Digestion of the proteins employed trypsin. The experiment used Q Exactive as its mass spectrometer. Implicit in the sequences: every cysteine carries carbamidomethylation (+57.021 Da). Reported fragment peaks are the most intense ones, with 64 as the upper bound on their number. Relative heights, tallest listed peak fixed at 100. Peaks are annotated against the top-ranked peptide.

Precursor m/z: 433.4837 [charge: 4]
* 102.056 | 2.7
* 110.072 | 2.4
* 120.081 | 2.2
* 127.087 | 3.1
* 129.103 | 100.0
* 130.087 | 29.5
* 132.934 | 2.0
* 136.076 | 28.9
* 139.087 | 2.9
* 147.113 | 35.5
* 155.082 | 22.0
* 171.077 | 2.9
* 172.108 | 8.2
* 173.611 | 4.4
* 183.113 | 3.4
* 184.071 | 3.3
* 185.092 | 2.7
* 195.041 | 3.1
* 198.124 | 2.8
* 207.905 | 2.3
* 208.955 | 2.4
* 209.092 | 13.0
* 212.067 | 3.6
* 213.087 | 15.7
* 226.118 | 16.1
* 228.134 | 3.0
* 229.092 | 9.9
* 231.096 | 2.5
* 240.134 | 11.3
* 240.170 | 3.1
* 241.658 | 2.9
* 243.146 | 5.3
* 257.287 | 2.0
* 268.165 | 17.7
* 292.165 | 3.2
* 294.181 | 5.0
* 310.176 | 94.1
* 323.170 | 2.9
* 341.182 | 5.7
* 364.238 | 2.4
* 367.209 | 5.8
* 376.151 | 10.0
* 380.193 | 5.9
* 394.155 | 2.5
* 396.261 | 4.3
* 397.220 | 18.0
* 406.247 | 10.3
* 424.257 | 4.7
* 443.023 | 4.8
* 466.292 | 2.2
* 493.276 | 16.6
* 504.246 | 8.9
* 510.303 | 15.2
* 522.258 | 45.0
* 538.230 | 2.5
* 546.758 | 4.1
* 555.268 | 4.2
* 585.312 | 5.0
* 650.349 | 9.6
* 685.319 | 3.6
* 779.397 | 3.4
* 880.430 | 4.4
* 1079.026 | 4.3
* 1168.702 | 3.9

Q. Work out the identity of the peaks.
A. y1-18 at 129.103, y2 at 310.176, y4 at 522.258, y1 at 147.113, y1-17 at 130.087, imm. Y at 136.076, PG internal at 155.082, b4 at 397.220, PGI internal at 268.165, b5-17 at 493.276, b2-17 at 226.118, PD internal at 213.087, b5 at 510.303, PDY internal at 376.151, NN internal at 229.092, y5 at 650.349, y4-18 at 504.246, b4-17 at 380.193, KPD internal at 341.182, b2 at 243.146, KPGI internal at 396.261, y6 at 779.397, y2-18 at 292.165, PG-28 internal at 127.087, LN internal at 228.134, b3-17 at 323.170, imm. E at 102.056, PD-28 internal at 185.092, TE internal at 231.096

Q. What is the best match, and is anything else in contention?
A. NKPGILNNTEKPDYK, probability 99%

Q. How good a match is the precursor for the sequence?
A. By calculation the m/z is 433.4823, which means an error of +3.3 ppm.

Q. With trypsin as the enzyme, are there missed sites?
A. None were missed.

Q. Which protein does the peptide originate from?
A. Putative K(+)-stimulated pyrophosphate-energized sodium pump (hppA, A0AA87NN75, Treponema medium), residues 552 to 566.

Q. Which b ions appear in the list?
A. b2, b4 and b5.